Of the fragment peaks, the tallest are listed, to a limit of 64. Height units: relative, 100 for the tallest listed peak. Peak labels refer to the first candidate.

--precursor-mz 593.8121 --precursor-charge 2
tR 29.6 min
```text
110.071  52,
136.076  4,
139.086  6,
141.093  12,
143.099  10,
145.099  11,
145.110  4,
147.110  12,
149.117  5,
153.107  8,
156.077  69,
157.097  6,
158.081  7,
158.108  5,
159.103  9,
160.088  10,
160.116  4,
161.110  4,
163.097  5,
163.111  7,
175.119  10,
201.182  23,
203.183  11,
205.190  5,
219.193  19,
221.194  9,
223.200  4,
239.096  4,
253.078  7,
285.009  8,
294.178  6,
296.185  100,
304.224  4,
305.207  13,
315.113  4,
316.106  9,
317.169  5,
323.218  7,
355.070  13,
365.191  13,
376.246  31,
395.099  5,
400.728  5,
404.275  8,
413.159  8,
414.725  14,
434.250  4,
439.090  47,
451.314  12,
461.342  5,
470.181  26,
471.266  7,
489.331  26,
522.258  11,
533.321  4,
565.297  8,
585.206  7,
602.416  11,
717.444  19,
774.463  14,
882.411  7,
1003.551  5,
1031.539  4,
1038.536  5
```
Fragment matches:
| m/z | ion |
|---|---|
| 156.077 | y1 +H |
| 316.106 | y2 +C(+57.02) |
| 413.159 | y3 +P |
| 470.181 | y4 +G |
| 585.206 | y5 +D |
| 376.246 | b1 +(+304.21)-A |
| 489.331 | b2 +L |
| 602.416 | b3 +I |
| 717.444 | b4 +D |
| 774.463 | b5 +G |
| 1031.539 | b7 +PC(+57.02) |
| 461.342 | a2 |
| 1003.551 | a7 |
| 315.113 | GPC(+57.02) internal |
| 110.071 | imm H |
Sequence: (+304.21)-ALIDGPC(+57.02)H (confidence 0.99)
Monoisotopic mass: 1185.6119 Da | Bonds covered: 7 of 7 | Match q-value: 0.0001 | Source protein: Large ribosomal subunit protein eL14 (C7M84_017296, A0A423SKL5) | Residues: 65-72 | Protein's organism: Penaeus vannamei | Observed mass: 1185.610 Da | Cleavage: one end was not made by the enzyme | Residues the ladder does not order: none

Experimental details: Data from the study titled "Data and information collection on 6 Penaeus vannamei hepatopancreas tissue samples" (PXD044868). Sample origin: Penaeus vannamei. The sample: material: hepatopancreas; treatment: white spot syndrome virus infection; time: 12 h post infection. Digestion enzyme: trypsin. Data were collected on Q Exactive HF.